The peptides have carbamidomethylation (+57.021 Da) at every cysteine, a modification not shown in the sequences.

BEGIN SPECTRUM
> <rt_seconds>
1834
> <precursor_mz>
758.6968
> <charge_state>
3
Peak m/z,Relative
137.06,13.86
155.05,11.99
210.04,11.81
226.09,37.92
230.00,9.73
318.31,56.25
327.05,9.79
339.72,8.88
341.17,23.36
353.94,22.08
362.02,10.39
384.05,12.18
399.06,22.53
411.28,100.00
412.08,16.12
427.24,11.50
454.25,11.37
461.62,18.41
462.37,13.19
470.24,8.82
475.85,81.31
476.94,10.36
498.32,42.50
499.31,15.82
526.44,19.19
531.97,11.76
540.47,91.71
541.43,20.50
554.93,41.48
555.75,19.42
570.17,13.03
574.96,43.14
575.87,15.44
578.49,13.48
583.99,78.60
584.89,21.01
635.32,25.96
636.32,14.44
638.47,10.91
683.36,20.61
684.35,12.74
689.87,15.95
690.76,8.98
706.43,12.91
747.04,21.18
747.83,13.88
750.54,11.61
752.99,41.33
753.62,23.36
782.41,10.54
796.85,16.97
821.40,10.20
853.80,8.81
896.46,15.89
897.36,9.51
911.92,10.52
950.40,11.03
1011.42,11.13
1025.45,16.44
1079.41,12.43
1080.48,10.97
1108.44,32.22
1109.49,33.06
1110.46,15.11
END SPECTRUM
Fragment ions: b7^2+ (411.28); b9^2+ (540.47); b8^2+ (475.85); b10^2+ (583.99); b5^2+ (318.31); b10-18^2+ (574.96); b4 (498.32); y10^2+ (554.93); prec-18^3+ (752.99); y2 (226.09); y10 (1108.44); b5 (635.32); y3 (341.17); b6^2+ (353.94); b13^2+ (747.04); y6 (683.36); b14^2+ (796.85); b18^2+ (1025.45); b12^2+ (689.87); y8 (896.46); b4 iso1 (499.31); y1-18 (137.06); b6 (706.43); b9 (1079.41); y1 (155.05); b3 (427.24); y4 (454.25); y9 (1011.42); b8 (950.40); y7 (782.41); b7 (821.40); y8 iso1 (897.36); a4 (470.24)
Peptide matches:
1. R(+10.01)FIAHADEESPDNVNDIDAK(+8.01) - 99%
Molecular formula: C83[13C]12H146N22[15N]6O36
Error: +0.3 ppm
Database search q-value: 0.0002
Source protein: Protein SNQ2 (SNQ2, P32568)
Location: 810-829
Observed mass: 2273.069 Da
Stretches of unproven order: R1-I3, N15-D16

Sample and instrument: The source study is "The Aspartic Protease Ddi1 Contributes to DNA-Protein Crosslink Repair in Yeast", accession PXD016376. Organism(s): Saccharomyces cerevisiae. Protein cleavage by trypsin. Acquisition: HCD on Orbitrap Fusion. Fragments were measured at unit resolution, so match them within 0.5 m/z.